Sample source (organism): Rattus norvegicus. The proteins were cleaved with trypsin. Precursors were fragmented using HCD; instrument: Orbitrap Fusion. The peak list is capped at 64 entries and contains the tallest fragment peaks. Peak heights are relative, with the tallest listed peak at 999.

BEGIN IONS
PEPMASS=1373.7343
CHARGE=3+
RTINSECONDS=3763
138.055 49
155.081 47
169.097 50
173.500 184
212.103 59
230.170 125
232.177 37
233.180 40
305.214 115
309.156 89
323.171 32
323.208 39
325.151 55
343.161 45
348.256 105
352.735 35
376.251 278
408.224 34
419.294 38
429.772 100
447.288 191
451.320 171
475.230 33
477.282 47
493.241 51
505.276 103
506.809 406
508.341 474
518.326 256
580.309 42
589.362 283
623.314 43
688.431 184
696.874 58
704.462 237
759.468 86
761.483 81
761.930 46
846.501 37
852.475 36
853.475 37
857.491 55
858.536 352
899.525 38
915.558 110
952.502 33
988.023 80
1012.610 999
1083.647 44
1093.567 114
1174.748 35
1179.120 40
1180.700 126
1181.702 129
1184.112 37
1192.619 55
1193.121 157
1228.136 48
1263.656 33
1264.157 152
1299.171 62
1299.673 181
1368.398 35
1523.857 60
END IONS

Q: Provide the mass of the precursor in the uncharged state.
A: The m/z less the proton mass (1.00728), all multiplied by 3, is 4118.181 Da.

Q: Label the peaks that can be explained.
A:
- int(PG), 155.081
- int(AP), 169.097
- int(PN), 212.103
- whole tag, 305.214
- int(PNP), 309.156
- int(PAPG), 323.171
- int(PASS), 343.161
- a1, 348.256
- y4^2+, 352.735
- b1, 376.251
- int(PGPVG), 408.224
- a2, 419.294
- y6^2+, 429.772
- b2, 447.288
- y1, 451.320
- int(PGPGPV), 505.276
- y8^2+, 506.809
- y2, 508.341
- b3, 518.326
- b4, 589.362
- b5, 688.431
- y4, 704.462
- b6, 759.468
- y5, 761.483
- y14^2+, 761.930
- b7, 846.501
- y6, 858.536
- b8-18, 899.525
- y7, 915.558
- b18^2+, 952.502
- b19^2+, 988.023
- y8, 1012.610
- y9, 1083.647
- b21^2+, 1093.567
- y24-17^2+, 1179.120
- y10, 1180.700
- y10 M+1, 1181.702
- b23-17^2+, 1184.112
- b23^2+, 1192.619
- b24^2+, 1228.136
- b25^2+, 1263.656
- b26^2+, 1299.171
- b26^2+ M+1, 1299.673

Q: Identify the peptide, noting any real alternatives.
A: [+304.2071]-AAAAVASAASC[+57.0215]RPLGSGTAPNPTAAAPASSPAPGPGPVGK[+304.2071]
Probability: 0.99